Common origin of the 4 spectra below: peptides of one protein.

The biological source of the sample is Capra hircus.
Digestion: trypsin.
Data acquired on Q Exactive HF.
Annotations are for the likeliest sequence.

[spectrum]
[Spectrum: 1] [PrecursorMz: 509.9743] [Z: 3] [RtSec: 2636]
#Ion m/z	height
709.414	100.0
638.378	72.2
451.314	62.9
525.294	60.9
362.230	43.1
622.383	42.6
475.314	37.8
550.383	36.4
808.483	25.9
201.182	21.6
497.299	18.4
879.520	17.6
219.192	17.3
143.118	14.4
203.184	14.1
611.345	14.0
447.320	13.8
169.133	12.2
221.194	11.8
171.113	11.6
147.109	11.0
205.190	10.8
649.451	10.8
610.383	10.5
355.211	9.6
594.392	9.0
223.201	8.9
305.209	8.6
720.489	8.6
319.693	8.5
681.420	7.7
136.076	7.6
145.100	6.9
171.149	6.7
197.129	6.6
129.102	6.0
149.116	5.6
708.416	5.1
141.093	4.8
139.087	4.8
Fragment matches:
* 451.31 = y1+
* 362.23 = b1+
* 622.38 = b3+
* 475.31 = b2+
* 611.35 = y2+
* 447.32 = a2+
* 594.39 = a3+
* 305.21 = cleaved tag
Sequences that fit:
* [+304.2054]-GIFPVVC[+57.0215]K[+304.2054], 0.98
Further peaks fit a co-eluting peptide: [+304.2054]-GYLAVAVVK[+304.2054] (3+), giving b2+ 525.29, y2+ 550.38, b3+ 638.38, y3+ 649.45, b4+ 709.41, y4+ 720.49, b5+ 808.48, b6+ 879.52

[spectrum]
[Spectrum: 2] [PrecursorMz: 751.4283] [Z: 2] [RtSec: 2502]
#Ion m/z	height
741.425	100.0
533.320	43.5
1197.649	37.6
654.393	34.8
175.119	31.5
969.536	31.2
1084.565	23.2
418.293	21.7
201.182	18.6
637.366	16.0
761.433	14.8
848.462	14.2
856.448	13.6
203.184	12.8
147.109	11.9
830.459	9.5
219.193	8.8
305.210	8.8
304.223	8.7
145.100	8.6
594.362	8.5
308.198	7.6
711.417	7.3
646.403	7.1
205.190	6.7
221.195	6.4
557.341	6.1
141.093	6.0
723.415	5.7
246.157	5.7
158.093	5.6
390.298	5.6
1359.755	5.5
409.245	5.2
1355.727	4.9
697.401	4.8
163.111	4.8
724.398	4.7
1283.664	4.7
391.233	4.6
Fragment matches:
* 741.43 = y7+
* 533.32 = b2+
* 654.39 = y6+
* 175.12 = y1+
* 969.54 = y9+
* 1084.57 = y10+
* 418.29 = b1+
* 637.37 = y6-NH3+
* 761.43 = b4+
* 848.46 = b5+
* 856.45 = y8+
* 830.46 = b5-H2O+
* 308.20 = int. PPI
* 646.40 = b3+
* 557.34 = y5+
* 723.42 = y7-H2O+
* 246.16 = y2+
* 158.09 = y1-NH3+
* 390.30 = a1+
* 409.25 = int. PPIT
* 724.40 = y7-NH3+
Sequences that fit:
* [+304.2054]-LDIDSPPITAR, 0.99

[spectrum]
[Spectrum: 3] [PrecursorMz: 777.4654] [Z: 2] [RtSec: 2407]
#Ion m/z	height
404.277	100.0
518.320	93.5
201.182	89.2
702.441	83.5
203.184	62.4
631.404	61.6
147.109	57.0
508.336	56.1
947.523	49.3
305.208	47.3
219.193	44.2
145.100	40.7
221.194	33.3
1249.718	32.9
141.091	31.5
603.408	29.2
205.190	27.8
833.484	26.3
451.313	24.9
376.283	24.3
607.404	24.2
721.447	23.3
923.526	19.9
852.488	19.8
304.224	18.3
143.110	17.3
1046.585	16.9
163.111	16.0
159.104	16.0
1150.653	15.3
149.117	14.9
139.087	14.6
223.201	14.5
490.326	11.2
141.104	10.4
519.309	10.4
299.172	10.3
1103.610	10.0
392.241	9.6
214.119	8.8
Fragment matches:
* 404.28 = b1+
* 518.32 = b2+
* 702.44 = b4+
* 631.40 = b3+
* 508.34 = y2+
* 947.52 = b6+
* 305.21 = cleaved tag
* 603.41 = a3+
* 833.48 = b5+
* 451.31 = y1+
* 376.28 = a1+
* 607.40 = y3+
* 721.45 = y4+
* 923.53 = y6+
* 852.49 = y5+
* 1046.59 = b7+
* 1150.65 = y8+
* 490.33 = a2+
* 1103.61 = b8+
* 214.12 = int. NV
Sequences that fit:
* [+304.2054]-VNLAMNVGK[+304.2054], 0.99

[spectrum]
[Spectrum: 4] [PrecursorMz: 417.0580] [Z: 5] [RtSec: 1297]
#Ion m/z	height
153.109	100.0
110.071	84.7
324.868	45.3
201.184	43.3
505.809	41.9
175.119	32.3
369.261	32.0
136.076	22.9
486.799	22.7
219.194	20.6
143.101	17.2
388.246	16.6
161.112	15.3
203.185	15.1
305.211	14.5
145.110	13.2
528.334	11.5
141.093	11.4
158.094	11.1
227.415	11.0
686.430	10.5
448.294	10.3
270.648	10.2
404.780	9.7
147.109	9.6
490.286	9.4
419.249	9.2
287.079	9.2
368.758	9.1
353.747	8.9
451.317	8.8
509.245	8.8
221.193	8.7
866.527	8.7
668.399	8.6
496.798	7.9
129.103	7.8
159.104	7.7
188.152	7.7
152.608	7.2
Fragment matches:
* 110.07 = imm H
* 324.87 = y5+++
* 505.81 = b4++
* 369.26 = b1++
* 486.80 = y5++
* 305.21 = cleaved tag
* 448.29 = b3++
* 404.78 = b2++
* 353.75 = y3++
* 451.32 = y1+
* 496.80 = b4-H2O++
Sequences that fit:
* [+304.2054]-K[+304.2054]ASDVHEVRK[+304.2054], 0.98

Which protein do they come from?
Pyruvate kinase (PKM, A0A452ET82).

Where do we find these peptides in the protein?
LDIDSPPITAR (33-43), KASDVHEVRK (247-256), GIFPVVCK (468-475), VNLAMNVGK (490-498).

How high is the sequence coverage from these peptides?
38 of 531 residues; coverage 7%.